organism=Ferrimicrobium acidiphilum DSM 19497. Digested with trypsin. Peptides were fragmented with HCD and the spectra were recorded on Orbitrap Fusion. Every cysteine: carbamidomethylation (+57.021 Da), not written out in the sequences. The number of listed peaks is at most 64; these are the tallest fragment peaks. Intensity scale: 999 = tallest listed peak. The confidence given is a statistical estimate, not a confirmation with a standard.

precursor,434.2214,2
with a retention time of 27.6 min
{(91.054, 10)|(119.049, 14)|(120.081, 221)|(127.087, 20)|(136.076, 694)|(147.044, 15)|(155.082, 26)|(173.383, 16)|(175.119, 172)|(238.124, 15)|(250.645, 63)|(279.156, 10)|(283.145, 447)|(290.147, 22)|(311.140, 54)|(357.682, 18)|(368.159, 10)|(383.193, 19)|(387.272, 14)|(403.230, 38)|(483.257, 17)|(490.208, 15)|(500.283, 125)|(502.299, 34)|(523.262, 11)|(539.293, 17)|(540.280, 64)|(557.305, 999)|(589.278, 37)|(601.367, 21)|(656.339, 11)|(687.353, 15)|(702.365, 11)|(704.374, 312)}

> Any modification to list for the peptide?
No reportable modification.

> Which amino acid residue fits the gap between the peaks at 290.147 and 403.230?
Spacing 113.083 -> leucine or isoleucine (L/I), residue mass 113.084.

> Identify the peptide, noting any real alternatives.
YFGPLDR [near certain]

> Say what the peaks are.
ion	m/z
immonium F	120.081
internal GP-CO	127.087
immonium Y	136.076
internal GP	155.082
y(1)	175.119
y(4)^2+	250.645
y(5)^2+	279.156
a(2)	283.145
y(2)	290.147
b(2)	311.140
b(3)	368.159
internal GPLD	383.193
y(3)	403.230
y(4)-NH3	483.257
y(4)	500.283
y(5)-H2O	539.293
y(5)-NH3	540.280
y(5)	557.305
y(6)-NH3	687.353
y(6)	704.374

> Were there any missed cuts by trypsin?
Count: 0.